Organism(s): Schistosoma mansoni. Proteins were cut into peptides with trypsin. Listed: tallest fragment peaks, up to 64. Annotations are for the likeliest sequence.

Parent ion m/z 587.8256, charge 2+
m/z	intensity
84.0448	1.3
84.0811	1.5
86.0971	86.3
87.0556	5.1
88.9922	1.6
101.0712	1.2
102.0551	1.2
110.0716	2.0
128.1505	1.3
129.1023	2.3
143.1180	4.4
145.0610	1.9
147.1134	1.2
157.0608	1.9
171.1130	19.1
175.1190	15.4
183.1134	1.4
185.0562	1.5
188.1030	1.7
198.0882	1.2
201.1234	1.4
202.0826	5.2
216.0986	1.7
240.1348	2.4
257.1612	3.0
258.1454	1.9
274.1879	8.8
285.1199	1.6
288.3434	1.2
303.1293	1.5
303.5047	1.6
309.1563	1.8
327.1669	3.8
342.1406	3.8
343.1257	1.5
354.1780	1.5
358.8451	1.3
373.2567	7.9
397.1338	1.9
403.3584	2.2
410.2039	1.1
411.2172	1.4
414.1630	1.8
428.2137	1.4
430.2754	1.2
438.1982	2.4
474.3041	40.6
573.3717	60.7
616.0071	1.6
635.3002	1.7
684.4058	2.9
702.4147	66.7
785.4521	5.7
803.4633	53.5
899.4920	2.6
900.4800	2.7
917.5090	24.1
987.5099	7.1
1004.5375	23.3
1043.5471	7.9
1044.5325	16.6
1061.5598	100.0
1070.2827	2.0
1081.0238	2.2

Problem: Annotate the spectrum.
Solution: 175.12 [y1], 274.19 [y2], 373.26 [y3], 474.30 [y4], 573.37 [y5], 702.41 [y6], 803.46 [y7], 917.51 [y8], 1004.54 [y9], 1061.56 [y10], 171.11 [b2], 258.15 [b3], 257.16 [y2-NH3], 684.41 [y6-H2O], 785.45 [y7-H2O], 899.49 [y8-H2O], 900.48 [y8-NH3], 987.51 [y9-NH3], 1043.55 [y10-H2O], 1044.53 [y10-NH3], 240.13 [b3-H2O], 354.18 [b4-H2O], 143.12 [a2], 145.06 [internal GS], 183.11 [internal VT-H2O], 188.10 [internal NT-CO], 198.09 [internal NT-H2O], 201.12 [internal VT], 202.08 [internal SN], 216.10 [internal NT], 285.12 [internal SNT-H2O], 303.13 [internal SNT], 84.04 [immonium E-H2O], 86.10 [immonium L/I], 87.06 [immonium N], 102.06 [immonium E]

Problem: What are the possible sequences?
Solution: IGSNTEVTVVR
Certainty: 0.99

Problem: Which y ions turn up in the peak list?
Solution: y1, y2, y3, y4, y5, y6, y7, y8, y9 and y10.

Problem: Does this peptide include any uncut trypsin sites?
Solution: Missed sites: 0.

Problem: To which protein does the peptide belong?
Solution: Eukaryotic translation initiation factor 2 subunit 1 (Q95W35), residues 64 to 74.